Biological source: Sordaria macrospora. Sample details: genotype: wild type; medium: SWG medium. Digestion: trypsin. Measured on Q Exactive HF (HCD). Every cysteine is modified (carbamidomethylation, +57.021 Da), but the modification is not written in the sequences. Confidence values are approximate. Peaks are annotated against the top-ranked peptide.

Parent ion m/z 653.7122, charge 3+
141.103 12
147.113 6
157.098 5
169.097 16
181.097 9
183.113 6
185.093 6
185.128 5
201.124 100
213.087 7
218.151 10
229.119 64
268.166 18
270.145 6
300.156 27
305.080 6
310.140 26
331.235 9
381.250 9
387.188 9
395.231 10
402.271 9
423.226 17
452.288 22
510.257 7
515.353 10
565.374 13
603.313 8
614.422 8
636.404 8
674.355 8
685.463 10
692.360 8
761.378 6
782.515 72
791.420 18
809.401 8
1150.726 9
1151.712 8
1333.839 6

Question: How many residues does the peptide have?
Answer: It contains 20 residues.

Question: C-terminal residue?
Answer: K, that is, lysine.

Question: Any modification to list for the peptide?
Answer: None.

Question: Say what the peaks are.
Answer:
  147.113 y1 +K
  218.151 y2 +A
  331.235 y3 +L
  402.271 y4 +A
  515.353 y5 +L
  614.422 y6 +V
  685.463 y7 +A
  782.515 y8 +P
  1150.726 y12
  229.119 b2 +DL
  300.156 b3 +A
  387.188 b4 +S
  809.401 b8
  201.124 a2
  141.103 internal-PA-CO
  157.098 internal-SP-CO
  169.097 internal-PA
  185.093 internal-SP
  185.128 internal-LA
  213.087 internal-PD
  268.166 internal-AVP
  270.145 internal-PTA
  310.140 internal-PPD
  381.250 internal-PAVL
  423.226 internal-PPDL
  452.288 internal-PAVLA
  565.374 internal-PAVLAL

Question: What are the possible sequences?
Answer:
- DLASPPDLPTAVPAVLALAK, probability 0.99

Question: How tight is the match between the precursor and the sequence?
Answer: The calculated m/z equals 653.7102; accordingly, the error equals +3.0 ppm.

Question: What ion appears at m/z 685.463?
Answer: m/z 685.463, ion y7, the last 7 residues (AVLALAK), charge 1+.

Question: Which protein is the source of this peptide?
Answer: Deoxyhypusine hydroxylase (LIA1, A0A8S9A426), residues 199 to 218.

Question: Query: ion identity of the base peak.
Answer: Peak at m/z 201.124, assigned a2: the first 2 residues (DL), charge 1+, minus CO.